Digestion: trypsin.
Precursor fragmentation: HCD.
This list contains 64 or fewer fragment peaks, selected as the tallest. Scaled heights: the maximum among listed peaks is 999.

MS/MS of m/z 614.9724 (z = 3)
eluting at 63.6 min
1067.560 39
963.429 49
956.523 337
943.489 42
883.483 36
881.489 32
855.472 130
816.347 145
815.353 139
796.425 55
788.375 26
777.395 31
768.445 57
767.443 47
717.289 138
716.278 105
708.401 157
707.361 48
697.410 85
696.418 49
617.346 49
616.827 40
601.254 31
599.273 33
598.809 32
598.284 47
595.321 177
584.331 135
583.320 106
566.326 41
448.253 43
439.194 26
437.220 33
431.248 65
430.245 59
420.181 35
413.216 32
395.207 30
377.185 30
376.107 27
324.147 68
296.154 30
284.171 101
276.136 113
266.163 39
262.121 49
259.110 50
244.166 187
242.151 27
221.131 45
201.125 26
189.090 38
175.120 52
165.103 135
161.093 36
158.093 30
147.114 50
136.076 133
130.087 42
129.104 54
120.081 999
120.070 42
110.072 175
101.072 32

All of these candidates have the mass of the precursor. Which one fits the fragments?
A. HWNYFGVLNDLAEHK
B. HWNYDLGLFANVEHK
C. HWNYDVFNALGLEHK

C, which is HWNYDVFNALGLEHK. Matches among the b and y ions: 5 for A, 6 for B and 11 for C.

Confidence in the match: 0.99
Explained peaks: {"147.114": "y1", "284.171": "y2", "413.216": "y3", "583.320": "y5", "696.418": "y6", "767.443": "y7", "881.489": "y8", "324.147": "b2", "601.254": "b4", "716.278": "b5", "815.353": "b6", "129.104": "y1-H2O", "130.087": "y1-NH3", "266.163": "y2-H2O", "395.207": "y3-H2O", "420.181": "b3-H2O", "296.154": "a2", "242.151": "int ALG", "262.121": "int FN", "437.220": "int GLEH", "110.072": "H immonium", "120.081": "F immonium", "136.076": "Y immonium"}